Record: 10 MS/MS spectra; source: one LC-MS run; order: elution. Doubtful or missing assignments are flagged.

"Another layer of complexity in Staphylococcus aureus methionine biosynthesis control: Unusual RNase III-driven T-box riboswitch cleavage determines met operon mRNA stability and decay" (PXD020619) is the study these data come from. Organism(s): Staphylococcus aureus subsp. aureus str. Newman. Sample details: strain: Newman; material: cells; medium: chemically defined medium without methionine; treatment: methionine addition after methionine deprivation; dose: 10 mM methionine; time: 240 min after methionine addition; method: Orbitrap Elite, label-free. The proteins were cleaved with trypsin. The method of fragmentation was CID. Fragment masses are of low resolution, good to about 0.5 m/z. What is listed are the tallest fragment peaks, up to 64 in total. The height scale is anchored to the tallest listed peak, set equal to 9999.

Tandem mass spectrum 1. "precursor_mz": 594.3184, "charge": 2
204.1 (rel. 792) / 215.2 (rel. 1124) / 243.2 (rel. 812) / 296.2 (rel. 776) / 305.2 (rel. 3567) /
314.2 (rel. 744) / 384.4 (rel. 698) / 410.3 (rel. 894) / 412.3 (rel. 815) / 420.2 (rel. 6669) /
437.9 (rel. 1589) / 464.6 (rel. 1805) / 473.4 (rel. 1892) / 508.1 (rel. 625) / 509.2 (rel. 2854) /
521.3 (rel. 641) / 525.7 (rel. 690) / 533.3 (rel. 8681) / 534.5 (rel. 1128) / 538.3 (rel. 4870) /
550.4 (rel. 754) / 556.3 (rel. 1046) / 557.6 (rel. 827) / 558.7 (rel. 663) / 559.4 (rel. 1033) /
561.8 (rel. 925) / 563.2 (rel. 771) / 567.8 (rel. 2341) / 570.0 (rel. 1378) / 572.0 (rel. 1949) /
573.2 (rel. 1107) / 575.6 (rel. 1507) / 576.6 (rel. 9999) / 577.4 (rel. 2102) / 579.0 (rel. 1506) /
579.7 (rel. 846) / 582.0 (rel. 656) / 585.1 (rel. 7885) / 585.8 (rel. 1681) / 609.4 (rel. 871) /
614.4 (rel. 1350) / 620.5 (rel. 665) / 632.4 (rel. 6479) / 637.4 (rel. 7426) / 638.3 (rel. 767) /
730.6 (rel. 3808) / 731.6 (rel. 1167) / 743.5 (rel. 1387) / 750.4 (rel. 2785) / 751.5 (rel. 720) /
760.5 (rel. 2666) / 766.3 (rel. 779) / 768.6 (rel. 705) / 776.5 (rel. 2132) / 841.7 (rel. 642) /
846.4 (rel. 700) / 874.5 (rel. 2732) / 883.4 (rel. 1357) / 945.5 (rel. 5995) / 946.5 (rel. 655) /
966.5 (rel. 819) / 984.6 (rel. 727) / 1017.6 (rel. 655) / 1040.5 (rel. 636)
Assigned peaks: -
Peptide candidates: no reliable match
Precursor neutral mass: 1186.622 Da

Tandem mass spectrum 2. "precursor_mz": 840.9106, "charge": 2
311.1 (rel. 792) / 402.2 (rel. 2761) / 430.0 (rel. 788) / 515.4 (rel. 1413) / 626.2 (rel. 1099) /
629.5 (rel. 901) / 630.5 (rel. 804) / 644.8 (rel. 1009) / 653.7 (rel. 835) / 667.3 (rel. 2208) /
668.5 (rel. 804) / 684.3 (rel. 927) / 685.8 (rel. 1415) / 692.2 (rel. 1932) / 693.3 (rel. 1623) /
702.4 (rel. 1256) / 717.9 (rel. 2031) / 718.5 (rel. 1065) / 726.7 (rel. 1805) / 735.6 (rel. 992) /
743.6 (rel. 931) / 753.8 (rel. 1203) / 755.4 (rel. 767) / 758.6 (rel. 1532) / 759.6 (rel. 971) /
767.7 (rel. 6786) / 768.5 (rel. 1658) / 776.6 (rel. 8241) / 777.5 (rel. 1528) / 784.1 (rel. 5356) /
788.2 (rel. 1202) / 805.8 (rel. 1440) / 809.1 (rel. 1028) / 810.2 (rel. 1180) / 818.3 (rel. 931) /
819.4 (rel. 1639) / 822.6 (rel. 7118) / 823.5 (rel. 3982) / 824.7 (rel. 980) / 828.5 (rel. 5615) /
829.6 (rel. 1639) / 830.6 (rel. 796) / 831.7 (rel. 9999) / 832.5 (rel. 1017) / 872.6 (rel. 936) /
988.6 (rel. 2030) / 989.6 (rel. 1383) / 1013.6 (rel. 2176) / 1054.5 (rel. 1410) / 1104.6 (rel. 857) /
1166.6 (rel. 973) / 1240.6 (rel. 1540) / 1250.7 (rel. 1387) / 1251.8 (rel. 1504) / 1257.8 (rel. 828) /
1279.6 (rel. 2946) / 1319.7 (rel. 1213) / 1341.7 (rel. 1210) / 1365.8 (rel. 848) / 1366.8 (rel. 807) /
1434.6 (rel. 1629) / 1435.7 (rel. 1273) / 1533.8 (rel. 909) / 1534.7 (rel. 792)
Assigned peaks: 755.4 is y6, 1104.6 is y9, 1251.8 is y10, 626.2 is y10 2+, 776.6 is y12 2+, 430.0 is b3, 692.2 is b5, 1054.5 is b8, 718.5 is b11 2+, 1166.6 is b9-NH3, 402.2 is a3, 767.7 is b12 2+ or y12-H2O 2+, 831.7 is parent-H2O 2+
Peptide candidates:
#1 KWDFDSFKQ[Deamidated]HDVK [toss-up]
#2 KWDFDSFKQHDVK selected as M+1 [toss-up]
Protein match: FeS assembly protein SufD (sufD, A0A0H3KFA1)
Precursor neutral mass: 1679.807 Da

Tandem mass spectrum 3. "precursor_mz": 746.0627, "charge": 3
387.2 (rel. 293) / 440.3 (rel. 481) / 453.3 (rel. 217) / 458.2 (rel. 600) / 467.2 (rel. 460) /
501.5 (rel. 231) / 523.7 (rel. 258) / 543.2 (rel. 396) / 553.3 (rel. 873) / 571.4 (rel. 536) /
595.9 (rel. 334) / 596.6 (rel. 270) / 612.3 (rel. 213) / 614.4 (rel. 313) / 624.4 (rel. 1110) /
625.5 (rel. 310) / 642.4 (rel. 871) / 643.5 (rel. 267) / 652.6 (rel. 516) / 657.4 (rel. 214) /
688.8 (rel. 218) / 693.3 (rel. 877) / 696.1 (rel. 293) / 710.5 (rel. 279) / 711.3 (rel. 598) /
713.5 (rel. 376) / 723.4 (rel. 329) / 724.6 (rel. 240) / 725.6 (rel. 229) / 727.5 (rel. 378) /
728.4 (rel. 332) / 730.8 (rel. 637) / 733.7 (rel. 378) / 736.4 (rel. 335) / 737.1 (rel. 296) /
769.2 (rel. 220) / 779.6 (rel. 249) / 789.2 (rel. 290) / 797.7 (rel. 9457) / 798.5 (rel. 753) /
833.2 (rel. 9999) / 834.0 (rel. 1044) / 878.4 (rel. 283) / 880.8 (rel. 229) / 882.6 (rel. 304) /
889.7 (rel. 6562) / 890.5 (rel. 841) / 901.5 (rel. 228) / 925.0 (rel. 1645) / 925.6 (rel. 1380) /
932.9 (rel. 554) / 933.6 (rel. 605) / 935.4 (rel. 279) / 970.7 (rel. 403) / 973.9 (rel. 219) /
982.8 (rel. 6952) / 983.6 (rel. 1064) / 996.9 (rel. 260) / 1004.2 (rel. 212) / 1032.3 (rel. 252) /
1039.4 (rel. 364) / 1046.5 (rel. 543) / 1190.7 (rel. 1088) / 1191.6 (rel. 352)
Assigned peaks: 933.6 is y8, 657.4 is y12 2+, 797.7 is y15 2+, 833.2 is y16 2+, 889.7 is y17 2+, 925.6 is y18 2+, 982.8 is y19 2+, 387.2 is b4, 458.2 is b5, 571.4 is b6, 642.4 is b7, 440.3 is b5-H2O, 553.3 is b6-H2O, 624.4 is b7-H2O, 625.5 is b7-H2O isotope, 643.5 is b7 isotope
Peptide candidates:
#1 TGIDALAPALGSVHGPYK[Carboxymethyl]GEPK [likely]
Precursor neutral mass: 2235.166 Da

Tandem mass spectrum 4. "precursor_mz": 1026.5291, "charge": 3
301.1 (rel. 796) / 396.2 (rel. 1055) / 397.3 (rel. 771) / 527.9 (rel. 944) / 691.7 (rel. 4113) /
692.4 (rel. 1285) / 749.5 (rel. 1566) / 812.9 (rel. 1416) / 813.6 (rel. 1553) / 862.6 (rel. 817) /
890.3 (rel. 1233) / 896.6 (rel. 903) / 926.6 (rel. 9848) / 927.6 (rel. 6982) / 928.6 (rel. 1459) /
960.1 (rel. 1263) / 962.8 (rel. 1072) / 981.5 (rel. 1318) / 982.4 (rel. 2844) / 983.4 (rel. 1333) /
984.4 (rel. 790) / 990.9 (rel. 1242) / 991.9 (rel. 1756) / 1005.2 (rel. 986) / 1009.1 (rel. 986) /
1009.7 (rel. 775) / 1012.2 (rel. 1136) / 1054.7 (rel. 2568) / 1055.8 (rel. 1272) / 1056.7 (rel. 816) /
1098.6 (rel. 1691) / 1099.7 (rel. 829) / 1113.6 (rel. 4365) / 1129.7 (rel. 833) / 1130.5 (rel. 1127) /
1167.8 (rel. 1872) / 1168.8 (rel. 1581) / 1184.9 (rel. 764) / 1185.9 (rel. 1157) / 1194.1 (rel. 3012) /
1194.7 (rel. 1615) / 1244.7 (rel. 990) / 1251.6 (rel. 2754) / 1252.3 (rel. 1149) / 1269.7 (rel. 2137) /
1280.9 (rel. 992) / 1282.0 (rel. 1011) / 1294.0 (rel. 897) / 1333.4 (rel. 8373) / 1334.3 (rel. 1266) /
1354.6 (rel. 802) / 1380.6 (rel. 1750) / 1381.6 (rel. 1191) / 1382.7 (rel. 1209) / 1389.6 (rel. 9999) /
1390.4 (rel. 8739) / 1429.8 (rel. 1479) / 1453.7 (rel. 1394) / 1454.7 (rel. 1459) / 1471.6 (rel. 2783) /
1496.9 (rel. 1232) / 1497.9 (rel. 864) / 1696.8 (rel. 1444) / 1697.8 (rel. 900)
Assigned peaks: 926.6 is y9, 1054.7 is y10, 527.9 is y10 2+, 1167.8 is y11, 1280.9 is y12, 691.7 is y13 2+, 1496.9 is y14, 812.9 is y16 2+, 862.6 is y17 2+, 990.9 is y19 2+, 1129.7 is y21 2+, 1194.1 is y22 2+, 1251.6 is y23 2+, 1389.6 is y25 2+, 301.1 is b2, 692.4 is b5, 1098.6 is b8, 1354.6 is b10, 1453.7 is b11, 1696.8 is b14, 1184.9 is y22-H2O 2+, 396.2 is b3-H2O, 927.6 is y9 isotope, 1055.8 is y10 isotope, 1099.7 is b8 isotope, 1168.8 is y11 isotope, 1454.7 is b11 isotope, 1497.9 is y14 isotope, 1697.8 is b14 isotope
Peptide candidates:
#1 HYLYDQYDQQVGAN[Deamidated]TIIKPGLQASVVR [very likely]
#2 HYLYDQYDQQVGANTIIKPGLQ[Deamidated]ASVVR [long shot]
Calculated monoisotopic mass: 3076.5618 Da
Protein match: Phosphoribosylformylglycinamidine synthase subunit PurL (purL, A6QFS7)
Precursor neutral mass: 3076.565 Da

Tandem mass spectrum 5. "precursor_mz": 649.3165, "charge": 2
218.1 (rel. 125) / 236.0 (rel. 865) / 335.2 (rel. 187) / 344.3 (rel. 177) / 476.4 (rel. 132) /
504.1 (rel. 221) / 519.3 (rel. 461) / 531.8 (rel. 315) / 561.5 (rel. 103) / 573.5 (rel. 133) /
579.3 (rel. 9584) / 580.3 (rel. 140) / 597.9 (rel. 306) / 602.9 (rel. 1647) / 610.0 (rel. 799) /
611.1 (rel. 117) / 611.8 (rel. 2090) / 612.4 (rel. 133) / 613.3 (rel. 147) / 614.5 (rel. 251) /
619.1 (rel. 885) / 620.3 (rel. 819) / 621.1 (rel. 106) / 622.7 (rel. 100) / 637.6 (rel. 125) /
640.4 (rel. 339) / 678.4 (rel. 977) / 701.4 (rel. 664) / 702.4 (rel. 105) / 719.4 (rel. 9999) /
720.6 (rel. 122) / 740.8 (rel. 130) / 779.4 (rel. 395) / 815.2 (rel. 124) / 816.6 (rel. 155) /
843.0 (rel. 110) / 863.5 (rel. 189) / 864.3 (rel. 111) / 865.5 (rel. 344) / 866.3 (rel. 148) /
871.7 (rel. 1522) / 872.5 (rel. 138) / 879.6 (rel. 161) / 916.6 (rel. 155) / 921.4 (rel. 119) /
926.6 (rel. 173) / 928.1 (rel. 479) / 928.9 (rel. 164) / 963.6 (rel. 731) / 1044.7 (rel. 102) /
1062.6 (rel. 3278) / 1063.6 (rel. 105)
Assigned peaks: 236.0 is y2, 579.3 is y5, 678.4 is y6, 779.4 is y7, 519.3 is b4, 719.4 is b6, 963.6 is b8, 1062.6 is b9, 531.8 is b9 2+, 611.8 is b10 2+, 701.4 is b6-H2O, 602.9 is b10-H2O 2+, 640.4 is parent-H2O 2+, 580.3 is y5 isotope, 1063.6 is b9 isotope
Peptide candidates:
#1 KDQFTVPFVC[Carbamidomethyl]G [near certain]
Calculated monoisotopic mass: 1296.6173 Da
Protein match: Pyridoxal 5'-phosphate synthase subunit PdxS (pdxS, A6QEH1)
Precursor neutral mass: 1296.618 Da

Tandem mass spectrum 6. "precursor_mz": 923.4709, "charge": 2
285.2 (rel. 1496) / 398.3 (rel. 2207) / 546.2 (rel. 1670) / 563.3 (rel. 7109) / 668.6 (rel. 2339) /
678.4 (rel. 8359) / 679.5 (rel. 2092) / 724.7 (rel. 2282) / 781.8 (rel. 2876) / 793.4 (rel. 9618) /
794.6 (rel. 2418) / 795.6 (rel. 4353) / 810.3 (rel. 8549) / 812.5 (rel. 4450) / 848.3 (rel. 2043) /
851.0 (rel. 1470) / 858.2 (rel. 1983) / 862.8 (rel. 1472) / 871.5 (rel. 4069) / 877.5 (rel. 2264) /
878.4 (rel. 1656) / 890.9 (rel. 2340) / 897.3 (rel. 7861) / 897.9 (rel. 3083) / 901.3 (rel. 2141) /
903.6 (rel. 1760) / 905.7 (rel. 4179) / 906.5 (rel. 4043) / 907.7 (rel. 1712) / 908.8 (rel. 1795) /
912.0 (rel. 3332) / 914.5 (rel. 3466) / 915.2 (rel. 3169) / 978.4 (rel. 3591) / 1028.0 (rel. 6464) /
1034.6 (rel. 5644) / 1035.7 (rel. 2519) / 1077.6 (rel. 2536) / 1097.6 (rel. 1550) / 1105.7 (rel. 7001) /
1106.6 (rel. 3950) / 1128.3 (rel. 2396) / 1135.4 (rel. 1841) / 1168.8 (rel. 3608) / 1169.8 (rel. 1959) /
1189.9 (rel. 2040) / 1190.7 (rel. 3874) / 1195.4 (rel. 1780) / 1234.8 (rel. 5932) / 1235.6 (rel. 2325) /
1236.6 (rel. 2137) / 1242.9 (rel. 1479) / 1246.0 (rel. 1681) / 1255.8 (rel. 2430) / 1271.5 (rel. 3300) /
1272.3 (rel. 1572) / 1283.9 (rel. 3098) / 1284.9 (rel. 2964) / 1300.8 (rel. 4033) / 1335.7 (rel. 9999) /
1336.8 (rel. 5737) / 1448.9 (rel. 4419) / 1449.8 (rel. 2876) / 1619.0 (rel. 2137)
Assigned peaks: 563.3 is y4, 678.4 is y5, 793.4 is y6, 1034.6 is y8, 1105.7 is y9, 1234.8 is y10, 1335.7 is y11, 668.6 is y11 2+, 1448.9 is y12, 781.8 is y13 2+, 1619.0 is y14, 810.3 is y14 2+, 285.2 is b3, 398.3 is b4, 812.5 is b8, 1168.8 is b11, 1283.9 is b12, 903.6 is y7-H2O, 1255.8 is a12, 914.5 is parent-H2O 2+, 679.5 is y5 isotope, 794.6 is y6 isotope, 1035.7 is y8 isotope, 1106.6 is y9 isotope, 1169.8 is b11 isotope, 1235.6 is y10 isotope, 1284.9 is b12 isotope, 1336.8 is y11 isotope, 1449.8 is y12 isotope
Peptide candidates:
#1 [Carbamidomethyl]-GLGLLTEAIKDDQMER [likely]
Precursor neutral mass: 1844.927 Da

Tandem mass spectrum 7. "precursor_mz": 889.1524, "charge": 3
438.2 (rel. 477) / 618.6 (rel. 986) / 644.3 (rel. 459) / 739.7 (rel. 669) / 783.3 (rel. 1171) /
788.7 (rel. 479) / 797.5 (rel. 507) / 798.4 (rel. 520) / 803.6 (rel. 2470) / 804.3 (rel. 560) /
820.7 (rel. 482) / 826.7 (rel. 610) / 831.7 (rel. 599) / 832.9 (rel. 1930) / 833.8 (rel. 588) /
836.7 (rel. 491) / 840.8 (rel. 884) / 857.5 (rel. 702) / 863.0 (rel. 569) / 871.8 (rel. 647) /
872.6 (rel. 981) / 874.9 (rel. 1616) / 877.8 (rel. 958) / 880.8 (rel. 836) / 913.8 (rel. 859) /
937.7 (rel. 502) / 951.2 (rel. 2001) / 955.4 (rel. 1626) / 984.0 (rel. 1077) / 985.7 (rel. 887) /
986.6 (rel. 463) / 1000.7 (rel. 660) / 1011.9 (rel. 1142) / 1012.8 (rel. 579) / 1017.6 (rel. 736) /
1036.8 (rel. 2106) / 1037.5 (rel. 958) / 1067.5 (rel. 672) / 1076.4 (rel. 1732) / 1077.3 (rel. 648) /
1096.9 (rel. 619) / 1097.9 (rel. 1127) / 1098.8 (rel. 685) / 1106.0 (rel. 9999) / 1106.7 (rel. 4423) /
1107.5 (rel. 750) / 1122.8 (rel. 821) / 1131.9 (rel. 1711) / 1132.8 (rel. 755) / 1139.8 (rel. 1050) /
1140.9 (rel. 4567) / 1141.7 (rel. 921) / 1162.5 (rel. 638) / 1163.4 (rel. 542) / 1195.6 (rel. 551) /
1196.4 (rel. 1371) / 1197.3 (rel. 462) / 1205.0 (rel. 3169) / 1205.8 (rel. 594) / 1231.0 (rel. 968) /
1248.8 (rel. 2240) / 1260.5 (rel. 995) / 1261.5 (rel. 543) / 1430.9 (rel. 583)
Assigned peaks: 857.5 is y7, 985.7 is y8, 1122.8 is y9, 618.6 is y10 2+, 783.3 is y13 2+, 955.4 is y16 2+, 1011.9 is y17 2+, 1076.4 is y18 2+, 1140.9 is y19 2+, 1205.0 is y20 2+, 803.6 is y20 3+, 644.3 is b5, 872.6 is b7, 1430.9 is b12, 1139.8 is b19 2+, 1260.5 is b21 2+, 1017.6 is b17-H2O 2+, 840.8 is b21 3+ or b14 2+, 986.6 is y8 isotope
Peptide candidates:
#1 [Carbamidomethyl]-ISKEELDQTLTDLHKENLLLQK [toss-up]
#2 ISK[Carbamidomethyl]EELDQTLTDLHKENLLLQK [long shot]
Precursor neutral mass: 2664.435 Da

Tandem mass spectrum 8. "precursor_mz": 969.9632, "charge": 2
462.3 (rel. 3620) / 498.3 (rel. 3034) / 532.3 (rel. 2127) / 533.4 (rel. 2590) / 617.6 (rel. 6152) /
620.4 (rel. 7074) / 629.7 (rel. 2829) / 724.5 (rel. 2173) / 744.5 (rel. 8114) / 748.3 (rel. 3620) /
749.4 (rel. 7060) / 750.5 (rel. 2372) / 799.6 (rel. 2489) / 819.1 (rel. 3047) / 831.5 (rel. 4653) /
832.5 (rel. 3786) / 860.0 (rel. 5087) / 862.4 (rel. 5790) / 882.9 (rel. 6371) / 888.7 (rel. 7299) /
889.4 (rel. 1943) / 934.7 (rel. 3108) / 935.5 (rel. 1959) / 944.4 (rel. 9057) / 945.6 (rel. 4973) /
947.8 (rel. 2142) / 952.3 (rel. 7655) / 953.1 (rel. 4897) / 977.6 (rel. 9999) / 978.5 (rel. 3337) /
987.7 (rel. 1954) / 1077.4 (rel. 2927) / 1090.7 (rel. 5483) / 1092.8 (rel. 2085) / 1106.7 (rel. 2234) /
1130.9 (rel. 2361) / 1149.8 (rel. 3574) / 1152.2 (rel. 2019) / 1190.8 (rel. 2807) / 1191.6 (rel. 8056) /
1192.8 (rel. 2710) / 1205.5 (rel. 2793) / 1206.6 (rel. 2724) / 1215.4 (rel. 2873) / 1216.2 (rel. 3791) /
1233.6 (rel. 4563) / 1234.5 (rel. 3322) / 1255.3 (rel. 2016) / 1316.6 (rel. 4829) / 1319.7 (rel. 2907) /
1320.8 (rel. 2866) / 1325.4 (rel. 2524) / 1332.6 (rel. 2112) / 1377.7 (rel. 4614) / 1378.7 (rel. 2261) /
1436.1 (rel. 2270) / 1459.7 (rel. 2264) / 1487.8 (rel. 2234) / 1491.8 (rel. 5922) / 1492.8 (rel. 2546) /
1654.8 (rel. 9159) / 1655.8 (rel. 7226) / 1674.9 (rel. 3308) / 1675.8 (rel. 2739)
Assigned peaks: 462.3 is y3, 533.4 is y4, 620.4 is y5, 749.4 is y6, 862.4 is y7, 977.6 is y8, 1090.7 is y9, 1191.6 is y10, 1377.7 is y12, 1491.8 is y13, 1654.8 is y14, 748.3 is b6, 1077.4 is b9, 1319.7 is b11, 1459.7 is b13-H2O, 750.5 is y6 isotope, 978.5 is y8 isotope, 1192.8 is y10 isotope, 1378.7 is y12 isotope, 1492.8 is y13 isotope, 1655.8 is y14 isotope
Peptide candidates:
#1 [Carbamidomethyl]-VQYNGETIDLESAWTR [likely]
Precursor neutral mass: 1937.912 Da

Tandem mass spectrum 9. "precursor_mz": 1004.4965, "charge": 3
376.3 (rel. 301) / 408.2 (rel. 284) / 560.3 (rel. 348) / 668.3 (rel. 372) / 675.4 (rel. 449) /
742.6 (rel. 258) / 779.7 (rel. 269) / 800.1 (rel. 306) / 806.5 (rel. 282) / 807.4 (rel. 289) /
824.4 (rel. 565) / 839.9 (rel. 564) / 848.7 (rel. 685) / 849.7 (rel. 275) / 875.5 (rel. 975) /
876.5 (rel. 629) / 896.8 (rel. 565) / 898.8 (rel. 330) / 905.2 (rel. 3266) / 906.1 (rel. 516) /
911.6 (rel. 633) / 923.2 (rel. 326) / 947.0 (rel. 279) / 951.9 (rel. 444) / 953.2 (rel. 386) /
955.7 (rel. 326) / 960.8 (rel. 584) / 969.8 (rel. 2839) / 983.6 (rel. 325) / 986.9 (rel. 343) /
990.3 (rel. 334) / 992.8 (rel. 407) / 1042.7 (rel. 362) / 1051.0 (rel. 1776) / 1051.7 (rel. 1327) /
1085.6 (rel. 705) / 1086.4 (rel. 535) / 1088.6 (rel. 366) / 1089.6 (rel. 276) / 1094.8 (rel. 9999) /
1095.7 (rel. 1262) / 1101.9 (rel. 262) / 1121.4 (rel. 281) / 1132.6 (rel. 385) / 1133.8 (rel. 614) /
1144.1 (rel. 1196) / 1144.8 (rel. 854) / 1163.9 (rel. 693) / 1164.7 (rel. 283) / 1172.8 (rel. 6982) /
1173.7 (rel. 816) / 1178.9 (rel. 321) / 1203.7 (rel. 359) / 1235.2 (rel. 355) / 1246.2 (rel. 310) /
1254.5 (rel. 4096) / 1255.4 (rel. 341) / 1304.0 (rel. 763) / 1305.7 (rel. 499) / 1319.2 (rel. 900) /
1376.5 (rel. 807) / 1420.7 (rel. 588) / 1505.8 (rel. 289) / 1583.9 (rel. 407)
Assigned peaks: 848.7 is y7, 742.6 is y12 2+, 800.1 is y13 2+, 905.2 is y15 2+, 969.8 is y16 2+, 1051.0 is y17 2+, 1094.8 is y18 2+, 1172.8 is y20 2+, 1254.5 is y21 2+, 1376.5 is y23 2+, 668.3 is b5, 824.4 is b7, 911.6 is b8, 1203.7 is b10, 806.5 is b7-H2O, 849.7 is y7 isotope
Peptide candidates:
#1 FLDEYGVSYEPIDIVQH[Carbamidomethyl]TPTINEFK [toss-up]
#2 FLDEYGVSYEPID[Carbamidomethyl]IVQHTPTINEFK [long shot]
Precursor neutral mass: 3010.468 Da

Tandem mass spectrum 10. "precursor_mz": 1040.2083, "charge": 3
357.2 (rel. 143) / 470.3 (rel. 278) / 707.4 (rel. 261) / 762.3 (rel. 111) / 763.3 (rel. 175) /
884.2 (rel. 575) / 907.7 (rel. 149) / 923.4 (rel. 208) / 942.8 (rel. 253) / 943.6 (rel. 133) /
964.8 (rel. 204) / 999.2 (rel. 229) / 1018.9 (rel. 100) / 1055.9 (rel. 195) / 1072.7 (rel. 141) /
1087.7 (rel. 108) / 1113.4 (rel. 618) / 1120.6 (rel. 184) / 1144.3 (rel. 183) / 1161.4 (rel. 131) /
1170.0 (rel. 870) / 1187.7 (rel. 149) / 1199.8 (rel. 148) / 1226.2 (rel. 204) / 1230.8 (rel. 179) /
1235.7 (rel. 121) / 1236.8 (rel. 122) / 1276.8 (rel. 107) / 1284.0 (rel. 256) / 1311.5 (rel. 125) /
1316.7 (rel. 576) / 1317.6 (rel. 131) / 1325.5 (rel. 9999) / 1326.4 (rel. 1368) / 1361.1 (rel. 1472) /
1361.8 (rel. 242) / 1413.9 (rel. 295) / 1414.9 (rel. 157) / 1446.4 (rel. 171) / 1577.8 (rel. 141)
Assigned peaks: 1316.7 is y11, 1413.9 is y12, 707.4 is y12 2+, 942.8 is y16 2+, 999.2 is y17 2+, 1113.4 is y19 2+, 1170.0 is y20 2+, 1226.2 is y21 2+, 1325.5 is y23 2+, 884.2 is y23 3+, 1361.1 is y24 2+, 470.3 is b5, 923.4 is y8-H2O, 1317.6 is y11 isotope, 1414.9 is y12 isotope
Peptide candidates:
#1 LGDLAPTLLDLLNVEQPEDMTGESLIKH[Carbamidomethyl] [long shot]
#2 LGDLAPTLLDLLNVEQPEDM[Carbamidomethyl]TGESLIKH [long shot]
#3 LGDLAPTLLDLLNVEQPEDMTGESLIK[Carbamidomethyl]H [long shot]
#4 LGDLAPTLLDLLNVEQPEDMTGE[Carbamidomethyl]SLIKH [long shot]
Precursor neutral mass: 3117.603 Da